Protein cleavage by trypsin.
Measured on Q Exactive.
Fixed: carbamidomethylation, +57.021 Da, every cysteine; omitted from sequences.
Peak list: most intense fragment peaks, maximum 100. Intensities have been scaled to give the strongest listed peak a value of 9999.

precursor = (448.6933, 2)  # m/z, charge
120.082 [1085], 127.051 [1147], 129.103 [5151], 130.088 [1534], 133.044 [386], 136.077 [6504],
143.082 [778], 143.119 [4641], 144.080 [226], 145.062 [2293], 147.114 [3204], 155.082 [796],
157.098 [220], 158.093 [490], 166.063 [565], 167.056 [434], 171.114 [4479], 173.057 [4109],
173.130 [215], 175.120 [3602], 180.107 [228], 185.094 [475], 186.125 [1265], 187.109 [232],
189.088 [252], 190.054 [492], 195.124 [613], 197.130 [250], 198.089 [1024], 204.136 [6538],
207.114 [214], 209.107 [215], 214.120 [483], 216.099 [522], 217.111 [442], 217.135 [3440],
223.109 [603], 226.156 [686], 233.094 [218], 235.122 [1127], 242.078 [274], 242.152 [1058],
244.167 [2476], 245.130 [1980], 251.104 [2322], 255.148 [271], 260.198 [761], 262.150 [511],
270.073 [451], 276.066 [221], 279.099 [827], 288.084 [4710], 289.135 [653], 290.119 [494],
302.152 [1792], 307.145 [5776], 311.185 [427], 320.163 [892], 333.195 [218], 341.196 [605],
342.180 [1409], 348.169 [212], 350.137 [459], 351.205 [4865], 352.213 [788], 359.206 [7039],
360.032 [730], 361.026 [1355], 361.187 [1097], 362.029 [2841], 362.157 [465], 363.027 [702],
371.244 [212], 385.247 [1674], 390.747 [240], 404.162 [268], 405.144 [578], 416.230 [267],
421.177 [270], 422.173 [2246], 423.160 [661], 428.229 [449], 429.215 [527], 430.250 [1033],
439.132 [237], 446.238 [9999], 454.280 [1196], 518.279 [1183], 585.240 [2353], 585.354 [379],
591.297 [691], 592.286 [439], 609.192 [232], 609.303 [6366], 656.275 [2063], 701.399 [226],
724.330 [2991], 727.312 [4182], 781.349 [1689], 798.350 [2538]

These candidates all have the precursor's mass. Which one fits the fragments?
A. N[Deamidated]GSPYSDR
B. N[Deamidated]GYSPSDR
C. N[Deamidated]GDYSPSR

Choice C, N[Deamidated]GDYSPSR. How many b and y ions does each candidate match? 4 for A, 4 for B and 9 for C.

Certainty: secure, 99%
What each peak is:
  446.238 y4
  359.206 y3
  136.077 imm Y
  609.303 y5
  288.084 b3
  173.057 b2
  175.120 y1
  724.330 y6
  145.062 a2
  781.349 y7
  342.180 y3-17
  591.297 y5-18
  341.196 y3-18
  429.215 y4-17
  262.150 y2
  158.093 y1-17
  270.073 b3-18
  428.229 y4-18